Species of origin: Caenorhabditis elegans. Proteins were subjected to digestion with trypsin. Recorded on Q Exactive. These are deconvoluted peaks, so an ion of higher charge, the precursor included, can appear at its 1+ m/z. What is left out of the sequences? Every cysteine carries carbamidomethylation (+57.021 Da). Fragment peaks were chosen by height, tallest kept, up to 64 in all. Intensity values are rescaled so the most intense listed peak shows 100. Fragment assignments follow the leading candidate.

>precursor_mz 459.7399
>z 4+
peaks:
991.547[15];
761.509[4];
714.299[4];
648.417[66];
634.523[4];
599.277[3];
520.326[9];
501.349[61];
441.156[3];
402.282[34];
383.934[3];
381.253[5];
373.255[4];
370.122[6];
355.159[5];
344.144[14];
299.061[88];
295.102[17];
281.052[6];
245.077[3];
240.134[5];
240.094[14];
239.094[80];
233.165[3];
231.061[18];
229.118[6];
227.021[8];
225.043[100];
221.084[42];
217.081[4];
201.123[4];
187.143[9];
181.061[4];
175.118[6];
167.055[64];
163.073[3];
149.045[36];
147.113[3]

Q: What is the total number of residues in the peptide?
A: Residues: 15.

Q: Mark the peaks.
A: 147.113: y1, 217.081: a2, 245.077: b2, 344.144: int IDD, 355.159: b3-H2O, 381.253: y6²⁺, 402.282: y3, 501.349: y4, 648.417: y5, 714.299: b6-H2O, 761.509: y6, 991.547: y8

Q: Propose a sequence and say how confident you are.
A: DEKEETIDDLFVVRK, very strong

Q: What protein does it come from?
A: Bms1-type G domain-containing protein (CELE_Y61A9LA.10, Q9N306), residues 481 to 495.